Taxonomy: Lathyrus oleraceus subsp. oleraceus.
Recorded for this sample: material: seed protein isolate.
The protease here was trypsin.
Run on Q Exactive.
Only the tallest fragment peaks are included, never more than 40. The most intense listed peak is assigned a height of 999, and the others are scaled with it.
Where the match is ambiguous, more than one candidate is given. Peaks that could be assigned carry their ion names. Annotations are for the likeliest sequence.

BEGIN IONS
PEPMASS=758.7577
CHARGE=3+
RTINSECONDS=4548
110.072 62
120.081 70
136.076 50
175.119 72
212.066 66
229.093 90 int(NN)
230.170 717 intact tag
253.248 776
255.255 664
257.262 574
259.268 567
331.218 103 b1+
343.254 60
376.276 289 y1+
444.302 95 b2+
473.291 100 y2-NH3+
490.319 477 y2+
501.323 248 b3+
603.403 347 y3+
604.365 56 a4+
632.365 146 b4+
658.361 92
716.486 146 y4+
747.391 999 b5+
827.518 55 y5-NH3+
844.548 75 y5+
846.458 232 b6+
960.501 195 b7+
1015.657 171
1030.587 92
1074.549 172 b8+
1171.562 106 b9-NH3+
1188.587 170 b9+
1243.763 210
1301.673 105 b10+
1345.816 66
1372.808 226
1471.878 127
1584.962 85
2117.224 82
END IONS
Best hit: (tmt)-TLGMDVNNNLEQLINK(tmt) (high, 99%)
Theoretical neutral mass: 2273.2455 Da
Share of listed intensity explained: 54%
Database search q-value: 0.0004
Protein match: Uncharacterized protein (KIW84_050534, A0A9D5ACI6)
Species: Pisum sativum
Order taken from the database: none
Another precursor seems to contribute: (tmt)-LSIK(tmt)DIDEVILVGGSTR (3+, m/z 758.46): 175.119 (y1+) | 1015.657 (b5+) | 1030.587 (y10+) | 1243.763 (b7+) | 1372.808 (b8+) | 1471.878 (b9+) | 1584.962 (b10+)